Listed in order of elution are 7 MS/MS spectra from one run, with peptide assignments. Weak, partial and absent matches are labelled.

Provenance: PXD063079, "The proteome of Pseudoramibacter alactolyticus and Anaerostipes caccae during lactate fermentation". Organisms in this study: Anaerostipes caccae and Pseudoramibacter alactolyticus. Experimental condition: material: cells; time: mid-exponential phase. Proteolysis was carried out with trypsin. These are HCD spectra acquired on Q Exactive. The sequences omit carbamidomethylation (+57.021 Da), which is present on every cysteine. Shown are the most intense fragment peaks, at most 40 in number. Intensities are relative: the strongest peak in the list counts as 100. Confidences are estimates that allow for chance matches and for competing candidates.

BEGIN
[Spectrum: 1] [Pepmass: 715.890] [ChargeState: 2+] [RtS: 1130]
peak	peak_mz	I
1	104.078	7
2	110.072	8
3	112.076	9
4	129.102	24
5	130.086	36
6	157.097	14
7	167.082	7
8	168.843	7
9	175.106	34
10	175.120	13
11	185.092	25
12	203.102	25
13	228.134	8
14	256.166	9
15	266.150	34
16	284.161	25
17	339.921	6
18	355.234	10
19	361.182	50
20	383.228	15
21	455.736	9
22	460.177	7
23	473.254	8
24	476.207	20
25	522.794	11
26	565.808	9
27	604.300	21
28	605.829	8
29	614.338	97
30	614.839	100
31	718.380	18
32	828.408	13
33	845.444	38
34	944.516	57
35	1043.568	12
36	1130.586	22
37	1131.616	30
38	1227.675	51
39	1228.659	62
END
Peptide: TTPSVVQIKDGER isolated at M+1
Confidence in the match: high, 99%
Cleavages seen: 9 of 12
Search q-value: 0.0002
Protein: Chaperone protein DnaK (dnaK, E6MK02)
Taxon: Pseudoramibacter alactolyticus
Residues whose order the peaks leave open: Q7-I8, G11-E12
Labelled peaks: 175.11 (a2); 175.12 (y1); 185.09 (b2-H2O); 203.10 (b2); 228.13 (internal VQ); 266.15 (internal PSV-H2O); 284.16 (internal PSV); 361.18 (y3); 383.23 (internal PSVV); 476.21 (y4); 565.81 (y10++); 604.30 (y5); 605.83 (y11-NH3++); 614.34 (y11++); 614.84 (y11++ 13C); 828.41 (y7-NH3); 845.44 (y7); 944.52 (y8); 1043.57 (y9); 1227.68 (y11)

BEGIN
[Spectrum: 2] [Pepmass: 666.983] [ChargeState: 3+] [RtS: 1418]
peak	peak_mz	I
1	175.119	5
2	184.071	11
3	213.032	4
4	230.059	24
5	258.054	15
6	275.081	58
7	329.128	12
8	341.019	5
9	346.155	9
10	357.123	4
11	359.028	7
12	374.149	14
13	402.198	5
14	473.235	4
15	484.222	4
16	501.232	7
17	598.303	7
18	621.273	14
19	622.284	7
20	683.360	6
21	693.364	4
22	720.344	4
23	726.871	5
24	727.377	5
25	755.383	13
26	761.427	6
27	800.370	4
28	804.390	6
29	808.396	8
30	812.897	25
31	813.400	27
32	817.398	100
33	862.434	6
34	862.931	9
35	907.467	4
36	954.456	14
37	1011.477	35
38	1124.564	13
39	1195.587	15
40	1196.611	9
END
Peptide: CNVN(deam)GSGIALGHPVGCTGAR isolated at M+1
Confidence in the match: fairly high, 90%
Cleavages seen: 13 of 19
Protein: Acetyl-CoA acetyltransferase (HMP0721_1667, E6MHW2)
Taxon: Pseudoramibacter alactolyticus
Residues whose order the peaks leave open: C1-N2, G7-I8, G15-A19
Labelled peaks: 175.12 (y1); 258.05 (b2-NH3); 275.08 (b2); 346.16 (a3); 357.12 (b3-NH3); 374.15 (b3); 598.30 (y12++); 621.27 (y6); 683.36 (y14++); 720.34 (y7); 726.87 (y15++); 727.38 (y15++ 13C); 755.38 (y16++); 800.37 (y8-NH3); 812.90 (y17++); 813.40 (y17++ 13C); 817.40 (y8); 862.43 (y18++); 862.93 (y18++ 13C); 954.46 (y9); 1011.48 (y10); 1124.56 (y11); 1195.59 (y12)

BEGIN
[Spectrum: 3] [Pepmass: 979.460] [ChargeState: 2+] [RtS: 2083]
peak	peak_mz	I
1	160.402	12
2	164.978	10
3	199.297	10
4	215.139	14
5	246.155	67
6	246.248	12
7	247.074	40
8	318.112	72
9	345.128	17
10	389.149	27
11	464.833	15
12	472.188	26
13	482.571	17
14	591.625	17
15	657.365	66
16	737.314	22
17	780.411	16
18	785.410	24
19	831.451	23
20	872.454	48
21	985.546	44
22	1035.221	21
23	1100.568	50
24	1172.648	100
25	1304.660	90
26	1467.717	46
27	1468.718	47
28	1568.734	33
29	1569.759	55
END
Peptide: DMAATYGFDISQPAKDAR isolated at M+1
Confidence in the match: high, 99%
Cleavages seen: 10 of 17
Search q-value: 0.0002
Protein: Formate acetyltransferase (pflB, E6MHQ6)
Taxon: Pseudoramibacter alactolyticus
Residues whose order the peaks leave open: D1-M2, G7-F8, S11-Q12, P13-D16, A17-R18
Labelled peaks: 246.16 (y2); 247.07 (b2); 318.11 (b3); 389.15 (b4); 472.19 (b5-H2O); 657.37 (y6); 872.45 (y8); 985.55 (y9); 1100.57 (y10); 1304.66 (y12); 1467.72 (y13); 1468.72 (y13 13C)

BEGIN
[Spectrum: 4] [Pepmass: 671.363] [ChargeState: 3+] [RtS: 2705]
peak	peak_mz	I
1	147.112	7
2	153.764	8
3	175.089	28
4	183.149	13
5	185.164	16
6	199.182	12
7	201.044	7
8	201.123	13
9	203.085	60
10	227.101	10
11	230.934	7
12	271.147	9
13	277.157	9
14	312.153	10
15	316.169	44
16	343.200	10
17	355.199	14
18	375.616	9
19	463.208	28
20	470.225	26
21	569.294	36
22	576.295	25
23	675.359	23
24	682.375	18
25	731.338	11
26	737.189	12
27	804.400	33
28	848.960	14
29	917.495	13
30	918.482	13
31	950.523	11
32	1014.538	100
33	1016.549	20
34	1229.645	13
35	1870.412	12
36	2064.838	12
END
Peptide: AMIIPEKDVPLEVICQR isolated at M+1
Confidence in the match: high, 99%
Cleavages seen: 8 of 16
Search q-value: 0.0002
Protein: ATP-dependent 6-phosphofructokinase (pfkA, E6MFV4)
Taxon: Pseudoramibacter alactolyticus
Residues whose order the peaks leave open: A1-M2, I4-V9, C15-R17
Labelled peaks: 175.09 (a2); 203.09 (b2); 227.10 (internal PE); 312.15 (internal DVP); 316.17 (b3); 343.20 (internal KDV); 355.20 (internal PEK); 463.21 (y3); 470.23 (internal PEKD); 569.29 (internal PEKDV); 576.30 (y4); 675.36 (y5); 804.40 (y6); 917.50 (y7); 1014.54 (y8)

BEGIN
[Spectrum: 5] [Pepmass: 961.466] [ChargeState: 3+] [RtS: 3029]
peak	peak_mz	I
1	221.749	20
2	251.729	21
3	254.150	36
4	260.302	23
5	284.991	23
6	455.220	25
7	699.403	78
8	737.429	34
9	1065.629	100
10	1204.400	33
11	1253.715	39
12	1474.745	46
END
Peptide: FGDPENTHTCPVCLGMPGVLPVINEK isolated at M+1
Confidence in the match: low, 60%
Labelled peaks: 254.15 (internal PGV); 699.40 (y6); 1065.63 (y10); 1253.72 (y12)

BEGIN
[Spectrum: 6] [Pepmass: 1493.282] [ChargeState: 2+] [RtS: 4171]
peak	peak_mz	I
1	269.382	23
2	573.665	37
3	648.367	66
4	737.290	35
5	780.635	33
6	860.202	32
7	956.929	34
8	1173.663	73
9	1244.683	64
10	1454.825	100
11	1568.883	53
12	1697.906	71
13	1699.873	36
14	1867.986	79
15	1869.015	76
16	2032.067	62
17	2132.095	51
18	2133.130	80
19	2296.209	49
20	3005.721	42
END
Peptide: VFDSQLYTYGIENPIAGLQNLSATTLR isolated at M+1
Confidence in the match: fairly high, 90%
Cleavages seen: 8 of 26
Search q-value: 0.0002
Protein: SPFH/Band 7/PHB domain protein (HMP0721_1472, E6MHI7)
Taxon: Pseudoramibacter alactolyticus
Residues whose order the peaks leave open: V1-Y7, T8-Y9, G10-I11, P14-I15, G17-L21, S22-R27
Labelled peaks: 648.37 (y6); 1173.66 (y11); 1244.68 (y12); 1454.83 (y14); 1568.88 (y15); 1697.91 (y16); 1867.99 (y18); 2132.10 (y20)

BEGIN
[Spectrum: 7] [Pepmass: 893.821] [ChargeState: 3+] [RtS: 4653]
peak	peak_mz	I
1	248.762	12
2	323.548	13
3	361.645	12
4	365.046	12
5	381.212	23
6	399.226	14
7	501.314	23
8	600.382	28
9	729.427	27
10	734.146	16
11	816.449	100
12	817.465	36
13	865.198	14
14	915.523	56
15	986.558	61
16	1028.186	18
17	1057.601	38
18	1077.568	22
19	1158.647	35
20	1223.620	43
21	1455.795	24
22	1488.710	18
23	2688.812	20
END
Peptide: KYLELLSNDFPSITAAVSEVVNLR isolated at M+1
Confidence in the match: fairly high, 90%
Cleavages seen: 9 of 23
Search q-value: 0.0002
Protein: Fructose-1,6-bisphosphatase class 3 (fbp, E6MHN4)
Taxon: Pseudoramibacter alactolyticus
Residues whose order the peaks leave open: K1-F10, P11-I13, V21-R24
Labelled peaks: 399.23 (internal PSIT); 501.31 (y4); 600.38 (y5); 729.43 (y6); 816.45 (y7); 915.52 (y8); 986.56 (y9); 1057.60 (y10); 1158.65 (y11); 1223.62 (b10); 1455.80 (y14)